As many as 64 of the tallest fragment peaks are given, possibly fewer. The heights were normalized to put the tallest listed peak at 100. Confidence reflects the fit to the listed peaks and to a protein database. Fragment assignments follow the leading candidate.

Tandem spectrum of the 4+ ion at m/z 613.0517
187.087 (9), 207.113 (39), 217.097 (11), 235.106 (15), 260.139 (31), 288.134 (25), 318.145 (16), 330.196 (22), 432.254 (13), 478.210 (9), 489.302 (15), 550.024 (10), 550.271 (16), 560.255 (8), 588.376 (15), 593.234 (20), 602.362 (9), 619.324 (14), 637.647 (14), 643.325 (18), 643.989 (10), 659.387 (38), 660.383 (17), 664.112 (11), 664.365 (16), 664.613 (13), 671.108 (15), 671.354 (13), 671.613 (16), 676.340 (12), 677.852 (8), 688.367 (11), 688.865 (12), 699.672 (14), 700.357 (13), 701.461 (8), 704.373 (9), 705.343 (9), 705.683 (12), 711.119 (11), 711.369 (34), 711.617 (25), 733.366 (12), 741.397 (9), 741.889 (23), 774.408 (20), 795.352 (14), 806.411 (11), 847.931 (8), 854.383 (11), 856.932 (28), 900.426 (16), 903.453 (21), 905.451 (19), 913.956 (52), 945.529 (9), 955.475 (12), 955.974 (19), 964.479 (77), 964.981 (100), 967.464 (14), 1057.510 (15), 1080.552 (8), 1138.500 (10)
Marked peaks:
| m/z | ion |
|---|---|
| 432.254 | y3+ +ERK |
| 602.362 | y5+ +GL |
| 659.387 | y6+ +G |
| 330.196 | y6++ |
| 774.408 | y7+ +D |
| 903.453 | y8+ +E |
| 741.889 | y12++ |
| 806.411 | y13++ +E |
| 856.932 | y14++ +T |
| 913.956 | y15++ +N |
| 964.479 | y16++ +T |
| 643.325 | y16+++ |
| 1057.510 | y17++ +W |
| 705.343 | y17+++ |
| 235.106 | b2+ +FS |
| 733.366 | y12-NH3++ |
| 847.931 | y14-H2O++ |
| 905.451 | y15-NH3++ |
| 955.475 | y16-H2O++ |
| 955.974 | y16-NH3++ |
| 217.097 | b2-H2O+ |
| 318.145 | b3-H2O+ |
| 207.113 | a2+ |
| 260.139 | int. TW-CO |
| 288.134 | int. TW |
| 705.683 | y17+++ iso1 |
| 964.981 | y16++ iso1 |
Shortlist:
  FSTWTNTEFRYLEDGGLERK: 0.99
Mods: none | Molecular formula: C110H161N29O35 | Calculated mass: 2448.1710 Da | Mass error: +2.7 ppm | Explained intensity: 58% | Bond coverage: 12 of 19 | Taxon: Homo sapiens | Precursor neutral mass: 2448.178 Da

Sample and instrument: Origin (species): Homo sapiens. Experimental condition: strain: U2OS; treatment: hydroxyurea; time: 2 h; extract: His10-SUMO-2 conjugate purification (denaturing). Peptides were produced with trypsin as the protease. Fragmentation type: HCD.